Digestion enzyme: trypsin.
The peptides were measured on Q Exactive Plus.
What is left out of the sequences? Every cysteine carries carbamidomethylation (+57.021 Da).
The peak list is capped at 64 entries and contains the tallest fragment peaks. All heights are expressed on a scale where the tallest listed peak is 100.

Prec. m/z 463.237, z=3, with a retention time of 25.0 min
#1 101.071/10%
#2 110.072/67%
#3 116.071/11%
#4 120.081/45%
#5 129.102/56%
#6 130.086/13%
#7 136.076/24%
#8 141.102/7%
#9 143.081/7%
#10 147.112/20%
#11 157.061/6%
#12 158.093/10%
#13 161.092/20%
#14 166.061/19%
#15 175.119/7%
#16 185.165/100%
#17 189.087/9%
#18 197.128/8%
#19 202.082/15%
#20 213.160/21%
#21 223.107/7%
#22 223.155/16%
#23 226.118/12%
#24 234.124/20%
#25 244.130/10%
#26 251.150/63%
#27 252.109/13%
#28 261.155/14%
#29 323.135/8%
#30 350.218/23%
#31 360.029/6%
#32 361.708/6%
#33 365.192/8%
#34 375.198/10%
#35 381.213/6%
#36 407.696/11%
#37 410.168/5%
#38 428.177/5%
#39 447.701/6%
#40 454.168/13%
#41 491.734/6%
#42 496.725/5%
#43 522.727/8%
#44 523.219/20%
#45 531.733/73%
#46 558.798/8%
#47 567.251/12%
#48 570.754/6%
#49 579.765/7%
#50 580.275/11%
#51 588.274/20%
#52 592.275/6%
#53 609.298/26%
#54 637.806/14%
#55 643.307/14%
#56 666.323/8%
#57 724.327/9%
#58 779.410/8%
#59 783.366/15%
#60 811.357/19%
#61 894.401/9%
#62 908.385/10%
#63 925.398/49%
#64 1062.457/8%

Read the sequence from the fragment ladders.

The precursor appears at m/z 463.237 with charge 3+; its neutral mass is 1386.689 Da.

The y-ion series, read from the C-terminus, with a start of 19.018 (water plus a proton):
y1 147.112: +128.094 = K
y2 261.155: +114.043 = N
y3 375.198: +114.043 = N
y5 609.298: +234.100 = perhaps A + Y, or F + S, or H + P (order unknown)
y6 724.327: +115.029 = D
y7 811.357: +87.030 = S
y8 925.398: +114.041 = N
y9 1062.457: +137.059 = H
Last y -> MH+ (whole peptide): 325.24 = an unread stretch

The b-ion series, read from the N-terminus, with a start of 1.007 (one proton):
b2 213.160: +212.153 = perhaps L/I + V (order unknown)
b? 779.410: +566.250 = an unread stretch

Between the cleavages of b 213.160 and y 1062.457, by the precursor mass: 113.09 = L/I

Putting the steps together: {212.153}LHNSD{234.100}NNK. This is not a full sequence. L is written for L/I.

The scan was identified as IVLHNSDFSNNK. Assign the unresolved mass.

212.153 = IV (calculated 212.152)
234.100 = FS (calculated 234.100)
The peptide's calculated mass is 1386.689 Da.

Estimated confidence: confident, 99%
Annotation: 110.072 immonium H | 120.081 immonium F | 129.102 y1-H2O | 130.086 y1-NH3 | 147.112 y1 | 185.165 a2 | 202.082 int(NS) | 213.160 b2 | 223.107 y4-NH3(2+) | 223.155 int(LH-CO) | 244.130 y2-NH3 | 251.150 int(LH) | 252.109 int(HN) | 261.155 y2 | 350.218 int(VLH) | 365.192 int(LHN) | 375.198 y3 | 454.168 int(HNSD) | 522.727 y9-H2O(2+) | 523.219 y9-NH3(2+) | 531.733 y9(2+) | 579.765 y10-NH3(2+) | 588.274 y10(2+) | 592.275 y5-NH3 | 609.298 y5 | 637.806 y11(2+) | 724.327 y6 | 779.410 b7 | 811.357 y7 | 925.398 y8 | 1062.457 y9